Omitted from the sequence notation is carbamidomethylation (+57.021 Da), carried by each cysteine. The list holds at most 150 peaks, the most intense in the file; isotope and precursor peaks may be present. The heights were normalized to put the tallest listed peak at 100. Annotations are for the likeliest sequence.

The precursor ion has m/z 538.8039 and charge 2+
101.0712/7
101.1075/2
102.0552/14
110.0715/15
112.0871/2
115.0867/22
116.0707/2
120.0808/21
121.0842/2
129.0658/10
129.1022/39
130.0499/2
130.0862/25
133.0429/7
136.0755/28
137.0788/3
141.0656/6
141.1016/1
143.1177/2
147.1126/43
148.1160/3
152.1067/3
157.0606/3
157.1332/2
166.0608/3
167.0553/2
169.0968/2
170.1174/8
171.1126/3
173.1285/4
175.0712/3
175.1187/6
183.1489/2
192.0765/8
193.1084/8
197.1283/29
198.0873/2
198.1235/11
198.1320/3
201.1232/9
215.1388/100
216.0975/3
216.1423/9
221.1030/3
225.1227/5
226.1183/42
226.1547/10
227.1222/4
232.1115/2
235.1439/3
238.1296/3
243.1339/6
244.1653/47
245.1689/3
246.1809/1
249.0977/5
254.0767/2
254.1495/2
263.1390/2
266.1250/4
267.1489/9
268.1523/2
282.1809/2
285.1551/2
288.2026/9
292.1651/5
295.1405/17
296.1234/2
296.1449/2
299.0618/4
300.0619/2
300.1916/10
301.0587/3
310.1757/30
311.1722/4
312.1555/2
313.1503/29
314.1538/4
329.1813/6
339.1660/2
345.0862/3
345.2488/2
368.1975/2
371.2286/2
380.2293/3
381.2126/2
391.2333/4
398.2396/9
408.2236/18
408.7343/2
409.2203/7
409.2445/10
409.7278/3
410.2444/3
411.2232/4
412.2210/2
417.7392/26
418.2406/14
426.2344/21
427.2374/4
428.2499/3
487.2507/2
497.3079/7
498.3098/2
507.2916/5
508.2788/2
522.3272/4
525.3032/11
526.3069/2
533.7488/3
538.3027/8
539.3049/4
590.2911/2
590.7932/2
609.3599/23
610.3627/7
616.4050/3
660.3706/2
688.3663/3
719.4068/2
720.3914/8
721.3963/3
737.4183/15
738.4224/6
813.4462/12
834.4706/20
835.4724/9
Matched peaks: 147.1126 y1 | 310.1757 y2 | 409.2445 y3 | 522.3272 y4 | 609.3599 y5 | 737.4183 y6 | 834.4706 y7 | 417.7392 y7^2 | 243.1339 b2 | 129.1022 y1-H2O | 130.0862 y1-NH3 | 292.1651 y2-H2O | 391.2333 y3-H2O | 719.4068 y6-H2O | 720.3914 y6-NH3 | 408.7343 y7-H2O^2 | 225.1227 b2-H2O | 102.0552 a1 | 215.1388 a2 | 282.1809 internal SIV-H2O | 295.1405 internal PQS-H2O | 300.1916 internal SIV | 311.1722 internal QSI-H2O | 313.1503 internal PQS | 329.1813 internal QSI | 426.2344 internal LPQS | 428.2499 internal QSIV | 525.3032 internal PQSIV | 688.3663 internal PQSIVY | 101.0712 immonium Q | 101.1075 immonium K | 136.0755 immonium Y | 137.0788 immonium Y M+1 | 148.1160 y1 M+1 | 216.1423 a2 M+1 | 296.1449 internal PQS-H2O M+1 | 314.1538 internal PQS M+1 | 410.2444 y3 M+1 | 418.2406 y7^2 M+1 | 427.2374 internal LPQS M+1 | 526.3069 internal PQSIV M+1 | 610.3627 y5 M+1 | 721.3963 y6-NH3 M+1 | 738.4224 y6 M+1 | 835.4724 y7 M+1
Call: ELPQSIVYK, 99%
Modified residues: none | Molecular formula: C50H81N11O15 | Mass error: +1.8 ppm | Matched intensity: 55% | Backbone bonds with an ion: 7 of 8 | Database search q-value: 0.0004 | Order not fixed by the main ion series: E1-L2

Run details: The sample comes from Equus caballus. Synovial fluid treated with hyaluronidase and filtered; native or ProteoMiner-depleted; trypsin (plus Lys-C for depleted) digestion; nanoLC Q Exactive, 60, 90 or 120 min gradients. Experimental condition: material: synovial fluid; extract: ProteoMiner depleted. Protein digestion was performed with trypsin. The experiment used Q Exactive as its mass spectrometer.